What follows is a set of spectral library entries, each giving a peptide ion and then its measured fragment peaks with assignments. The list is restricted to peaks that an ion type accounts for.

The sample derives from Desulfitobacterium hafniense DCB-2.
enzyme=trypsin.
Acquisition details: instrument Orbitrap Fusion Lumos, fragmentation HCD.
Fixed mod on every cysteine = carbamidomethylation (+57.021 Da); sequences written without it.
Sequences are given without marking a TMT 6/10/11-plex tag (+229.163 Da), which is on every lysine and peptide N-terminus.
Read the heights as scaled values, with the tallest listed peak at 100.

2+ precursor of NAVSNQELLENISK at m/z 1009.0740
230.171;100 "whole tag",
243.135;4 "EL internal",
258.109;5 "QE internal",
316.219;16 "a1",
344.214;56 "b1",
357.178;4 "LEN internal",
372.153;5 "NQE internal",
376.277;28 "y1",
387.257;39 "a2",
415.252;82 "b2",
459.185;7 "SNQE internal",
463.310;40 "y2",
486.326;15 "a3",
514.321;46 "b3",
576.394;13 "y3",
601.352;18 "b4",
687.401;5 "a5",
690.437;21 "y4",
715.396;18 "b5",
801.468;4 "y5-H2O",
815.461;5 "a6",
819.480;15 "y5",
843.454;19 "b6",
932.563;11 "y6",
933.567;11 "y6 isotope",
944.504;8 "a7",
955.473;8 "b7-NH3",
972.497;37 "b7",
1045.648;8 "y7",
1046.652;9 "y7 isotope",
1057.588;4 "a8",
1068.557;5 "b8-NH3",
1069.560;6 "b8-NH3 isotope",
1085.582;16 "b8",
1086.583;18 "b8 isotope",
1174.689;4 "y8",
1198.666;8 "b9",
1199.668;10 "b9 isotope",
1327.709;5 "b10"
Certainty: confident